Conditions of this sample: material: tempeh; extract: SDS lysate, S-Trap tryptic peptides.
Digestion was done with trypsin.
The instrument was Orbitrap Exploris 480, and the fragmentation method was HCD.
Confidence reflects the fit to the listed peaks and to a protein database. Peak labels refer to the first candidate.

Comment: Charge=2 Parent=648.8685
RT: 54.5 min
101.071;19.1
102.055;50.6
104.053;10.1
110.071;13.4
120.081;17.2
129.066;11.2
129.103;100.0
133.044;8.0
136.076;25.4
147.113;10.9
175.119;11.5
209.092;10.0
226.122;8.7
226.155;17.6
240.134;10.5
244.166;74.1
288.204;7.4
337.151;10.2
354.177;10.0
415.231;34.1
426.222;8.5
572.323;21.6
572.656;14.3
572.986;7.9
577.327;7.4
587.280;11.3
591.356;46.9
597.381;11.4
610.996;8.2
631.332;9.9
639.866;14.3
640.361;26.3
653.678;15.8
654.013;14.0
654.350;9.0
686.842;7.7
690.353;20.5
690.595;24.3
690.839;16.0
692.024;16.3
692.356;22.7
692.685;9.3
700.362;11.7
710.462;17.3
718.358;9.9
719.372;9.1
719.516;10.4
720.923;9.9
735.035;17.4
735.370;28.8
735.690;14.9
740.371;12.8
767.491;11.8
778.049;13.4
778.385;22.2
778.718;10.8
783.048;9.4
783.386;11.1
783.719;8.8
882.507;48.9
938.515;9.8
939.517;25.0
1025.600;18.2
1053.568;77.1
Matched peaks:
ion	m/z
y1-H2O	129.103
y1	147.113
y2-H2O	226.155
y2	244.166
b3-NH3	354.177
y4	415.231
y6	587.280
y11 2+	591.356
prec-H2O 2+	639.866
prec-NH3 2+	640.361
y7	700.362
b6	710.462
b8	882.507
b9	939.517
y10	1025.600
b10	1053.568
Likeliest peptide: DRVIILGDGNPK
Confidence: 99%
Modifications: none
Calculated monoisotopic mass: 1295.7197 Da
Mass error: +2.1 ppm
Backbone bonds with an ion: 8 of 11
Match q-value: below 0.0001
Measured neutral mass: 1295.722 Da